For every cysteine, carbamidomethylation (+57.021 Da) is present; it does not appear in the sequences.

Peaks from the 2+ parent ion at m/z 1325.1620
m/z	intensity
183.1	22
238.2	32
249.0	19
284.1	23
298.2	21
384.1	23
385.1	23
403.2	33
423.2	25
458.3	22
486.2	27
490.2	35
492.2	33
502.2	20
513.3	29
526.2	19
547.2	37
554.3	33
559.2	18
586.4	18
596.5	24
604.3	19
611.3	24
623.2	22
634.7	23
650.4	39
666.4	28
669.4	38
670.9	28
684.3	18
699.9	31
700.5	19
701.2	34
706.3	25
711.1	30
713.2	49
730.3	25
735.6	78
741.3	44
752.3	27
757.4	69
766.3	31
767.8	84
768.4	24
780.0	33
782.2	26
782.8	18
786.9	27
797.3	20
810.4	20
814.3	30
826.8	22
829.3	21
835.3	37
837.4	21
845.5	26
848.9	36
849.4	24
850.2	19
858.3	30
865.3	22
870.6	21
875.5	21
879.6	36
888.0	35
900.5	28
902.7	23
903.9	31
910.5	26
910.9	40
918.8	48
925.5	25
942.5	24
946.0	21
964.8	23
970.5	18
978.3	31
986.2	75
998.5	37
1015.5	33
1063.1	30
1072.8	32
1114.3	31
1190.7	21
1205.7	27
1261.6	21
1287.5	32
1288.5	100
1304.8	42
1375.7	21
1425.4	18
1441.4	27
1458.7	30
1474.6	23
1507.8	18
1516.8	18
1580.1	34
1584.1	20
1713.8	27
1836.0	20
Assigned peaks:
757.4 → y7
547.2 → y5
998.5 → b10
490.2 → y4
701.2 → b7
1287.5 → y12
814.3 → b8
730.3 → b14++
797.3 → b8-NH3
1836.0 → y17
1516.8 → b15
970.5 → a10
684.3 → b7-NH3
Candidate sequences: {"SGVNETLLLAVQHPGESCPIGDEVK": "probable"}
Modifications: only the fixed ones
Formula: C113H185N31O40S
Precursor error: -0.8 ppm
Share of listed intensity explained: 13%
From protein: Twin-arginine translocation pathway signal (Tery_3845, Q10XY7)
Species: Trichodesmium erythraeum
Measured neutral mass: 2648.309 Da

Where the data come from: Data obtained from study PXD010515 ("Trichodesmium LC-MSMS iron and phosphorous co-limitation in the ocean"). The material is from Trichodesmium erythraeum IMS101. Experimental condition: strain: IMS101. Cleavage enzyme: trypsin. Measurements were performed with Orbitrap Fusion as the instrument. MS2 resolution: low (0.5 m/z tolerance).